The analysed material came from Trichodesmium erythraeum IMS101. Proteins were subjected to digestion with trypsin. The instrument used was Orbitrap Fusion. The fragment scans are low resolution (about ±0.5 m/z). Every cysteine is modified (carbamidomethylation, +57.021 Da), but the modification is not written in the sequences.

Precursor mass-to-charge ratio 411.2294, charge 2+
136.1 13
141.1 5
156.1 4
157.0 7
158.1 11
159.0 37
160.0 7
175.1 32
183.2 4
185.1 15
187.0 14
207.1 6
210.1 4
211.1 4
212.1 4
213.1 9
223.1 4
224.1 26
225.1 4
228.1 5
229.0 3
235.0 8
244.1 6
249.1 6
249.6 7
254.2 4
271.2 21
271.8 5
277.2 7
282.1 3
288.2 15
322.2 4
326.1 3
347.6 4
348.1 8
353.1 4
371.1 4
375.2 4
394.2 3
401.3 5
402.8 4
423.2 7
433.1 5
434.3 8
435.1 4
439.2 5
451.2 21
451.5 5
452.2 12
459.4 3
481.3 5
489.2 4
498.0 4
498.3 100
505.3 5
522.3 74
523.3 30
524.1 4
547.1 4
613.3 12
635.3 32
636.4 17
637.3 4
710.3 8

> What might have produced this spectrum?
DALAYLR
P(correct): 99%

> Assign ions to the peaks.
522.3 (y4) | 159.0 (a2) | 175.1 (y1) | 635.3 (y5) | 523.3 (y4 isotope) | 451.2 (y3) | 271.2 (y2-NH3) | 636.4 (y5 isotope) | 288.2 (y2) | 187.0 (b2) | 136.1 (imm. Y) | 158.1 (y1-NH3) | 434.3 (y3-NH3) | 157.0 (y1-H2O) | 505.3 (y4-NH3) | 353.1 (b4-H2O) | 371.1 (b4) | 282.1 (b3-H2O)